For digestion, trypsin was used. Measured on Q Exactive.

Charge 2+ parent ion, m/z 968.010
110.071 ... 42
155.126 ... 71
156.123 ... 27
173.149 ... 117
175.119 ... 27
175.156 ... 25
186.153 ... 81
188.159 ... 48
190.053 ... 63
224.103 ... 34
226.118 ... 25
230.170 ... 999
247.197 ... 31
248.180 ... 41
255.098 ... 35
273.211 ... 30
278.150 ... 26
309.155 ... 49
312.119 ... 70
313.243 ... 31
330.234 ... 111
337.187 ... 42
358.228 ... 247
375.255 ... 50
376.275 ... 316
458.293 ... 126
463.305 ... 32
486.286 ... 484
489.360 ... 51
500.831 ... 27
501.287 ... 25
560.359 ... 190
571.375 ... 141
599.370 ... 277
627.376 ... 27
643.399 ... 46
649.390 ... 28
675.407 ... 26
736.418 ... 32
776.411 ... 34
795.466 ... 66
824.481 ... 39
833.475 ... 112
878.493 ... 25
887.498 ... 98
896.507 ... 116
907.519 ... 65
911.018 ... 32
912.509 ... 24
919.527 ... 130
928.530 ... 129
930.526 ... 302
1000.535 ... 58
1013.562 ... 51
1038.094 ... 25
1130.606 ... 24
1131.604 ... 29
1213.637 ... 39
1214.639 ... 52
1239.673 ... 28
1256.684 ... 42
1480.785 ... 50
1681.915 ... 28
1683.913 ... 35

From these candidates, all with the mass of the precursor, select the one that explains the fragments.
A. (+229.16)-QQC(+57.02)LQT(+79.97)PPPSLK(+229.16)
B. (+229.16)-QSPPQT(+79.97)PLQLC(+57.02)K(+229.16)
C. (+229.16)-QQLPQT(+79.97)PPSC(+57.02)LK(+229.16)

Selected: C, (+229.16)-QQLPQT(+79.97)PPSC(+57.02)LK(+229.16).

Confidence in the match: secure, 99%
Matched peaks: 226.118 (internal-PQ); 230.170 (whole tag); 330.234 (a1); 358.228 (b1); 376.275 (y1); 458.293 (a2); 486.286 (b2); 489.360 (y2); 571.375 (a3); 599.370 (b3); 649.390 (y3); 736.418 (y4); 824.481 (b5); 833.475 (y5); 907.519 (b6-H3PO4); 912.509 (y6-H2O); 930.526 (y6); 1013.562 (y7-H3PO4)